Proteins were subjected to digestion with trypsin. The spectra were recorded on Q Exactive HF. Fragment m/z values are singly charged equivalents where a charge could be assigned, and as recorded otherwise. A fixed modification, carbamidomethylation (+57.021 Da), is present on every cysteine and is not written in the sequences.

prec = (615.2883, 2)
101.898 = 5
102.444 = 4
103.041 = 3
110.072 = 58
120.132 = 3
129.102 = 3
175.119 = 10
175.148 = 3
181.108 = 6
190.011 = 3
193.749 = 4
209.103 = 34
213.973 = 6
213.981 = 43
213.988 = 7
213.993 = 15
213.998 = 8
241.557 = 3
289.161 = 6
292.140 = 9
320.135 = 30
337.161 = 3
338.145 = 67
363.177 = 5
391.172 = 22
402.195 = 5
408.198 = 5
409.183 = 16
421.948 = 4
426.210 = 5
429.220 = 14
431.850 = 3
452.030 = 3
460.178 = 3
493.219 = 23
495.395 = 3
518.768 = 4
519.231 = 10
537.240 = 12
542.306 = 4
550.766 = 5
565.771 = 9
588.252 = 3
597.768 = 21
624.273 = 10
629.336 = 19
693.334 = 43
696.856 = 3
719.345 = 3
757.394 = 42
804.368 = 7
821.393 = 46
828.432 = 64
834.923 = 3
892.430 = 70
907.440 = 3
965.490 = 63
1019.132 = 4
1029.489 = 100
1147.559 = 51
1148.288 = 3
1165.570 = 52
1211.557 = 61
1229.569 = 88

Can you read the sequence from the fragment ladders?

Precursor neutral mass is 1228.562 Da (m/z 615.2883, charge state 2+).

y series, C-terminal end first, starting from the mass of water plus a proton (19.018):
y1 175.119: +156.101 = R
y2 289.161: +114.042 = N
y4 493.219: +204.058 = a gap consistent with G + M(+15.99)
y6 693.334: +200.115 = a gap consistent with L/I + S, or T + V
y7 821.393: +128.059 = Q
y8 892.430: +71.037 = A
y9 1029.489: +137.059 = H
What remains between the final y ion and the whole peptide (MH+)? 200.08 = a gap consistent with A + E

Beginning at a proton (1.007), read the b ions from the N-terminus:
b 338.145: +337.138 = an unread stretch
b 409.183: +71.038 = A
b 537.240: +128.057 = Q
b 624.273: +87.033 = S

Joining the ladders at b 624.273 and y 493.219: 113.08 = L/I

These steps get as far as <gap 200.08>HAQSL<gap 204.058>NR, leaving the gaps open. Any L could be I.

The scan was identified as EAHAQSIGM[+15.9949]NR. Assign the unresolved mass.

200.08: EA, 200.080 by calculation
204.058: GM[+15.9949], 204.057 by calculation
The whole peptide comes to 1228.562 Da, against 1228.562 measured.

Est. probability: 99%
Fragment assignments: H immonium 110.072; y1 175.119; internal-AH-CO 181.108; internal-AH 209.103; y2 289.161; b3-H2O 320.135; internal-HAQ 337.161; b3 338.145; b4-H2O 391.172; y7-H2O(2+) 402.195; internal-AHAQ 408.198; b4 409.183; y4-CH4SO 429.220; y4 493.219; y10-CH4SO(2+) 518.768; b5-H2O 519.231; b5 537.240; y5-CH4SO 542.306; y10(2+) 550.766; b6 624.273; y6-CH4SO 629.336; y6 693.334; b7-H2O 719.345; y7-CH4SO 757.394; y7-NH3 804.368; y7 821.393; y8-CH4SO 828.432; y8 892.430; y9-CH4SO 965.490; y9 1029.489; precursor 1229.569